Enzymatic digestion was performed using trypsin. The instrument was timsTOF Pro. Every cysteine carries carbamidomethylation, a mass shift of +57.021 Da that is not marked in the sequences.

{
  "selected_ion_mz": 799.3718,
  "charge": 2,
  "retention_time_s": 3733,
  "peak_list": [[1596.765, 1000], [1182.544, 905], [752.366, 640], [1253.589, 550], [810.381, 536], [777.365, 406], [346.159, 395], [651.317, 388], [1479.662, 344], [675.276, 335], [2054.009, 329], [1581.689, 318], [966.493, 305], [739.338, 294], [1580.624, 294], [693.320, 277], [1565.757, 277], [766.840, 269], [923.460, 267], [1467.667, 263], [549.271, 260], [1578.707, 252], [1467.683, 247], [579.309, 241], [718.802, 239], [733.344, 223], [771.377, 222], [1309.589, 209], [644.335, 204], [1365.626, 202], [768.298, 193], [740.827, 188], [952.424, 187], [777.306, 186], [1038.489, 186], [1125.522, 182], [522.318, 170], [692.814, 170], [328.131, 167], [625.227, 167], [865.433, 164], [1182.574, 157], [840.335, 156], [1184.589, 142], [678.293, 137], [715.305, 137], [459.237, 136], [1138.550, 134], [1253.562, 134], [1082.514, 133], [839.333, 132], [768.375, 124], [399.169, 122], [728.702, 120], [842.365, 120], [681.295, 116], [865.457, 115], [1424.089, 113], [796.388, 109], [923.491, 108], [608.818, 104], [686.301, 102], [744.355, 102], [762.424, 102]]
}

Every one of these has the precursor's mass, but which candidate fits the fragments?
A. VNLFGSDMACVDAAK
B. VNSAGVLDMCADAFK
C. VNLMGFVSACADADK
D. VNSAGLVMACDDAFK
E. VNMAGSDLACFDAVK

E: VNMAGSDLACFDAVK. Matched b and y ions: 2 for A, 2 for B, 1 for C, 1 for D and 10 for E.

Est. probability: 99%
Peak annotations:
y_5 579.309
y_6 739.338
y_7 810.381
y_8 923.460
y_9 1038.489
y_10 1125.522
y_11 1182.544
y_12 1253.589
y_13++ 692.814
b_7 675.276
y_14-H2O++ 740.827
b_3-NH3 328.131
b_4-NH3 399.169
b_9-NH3 842.365
y_13++ isotope 693.320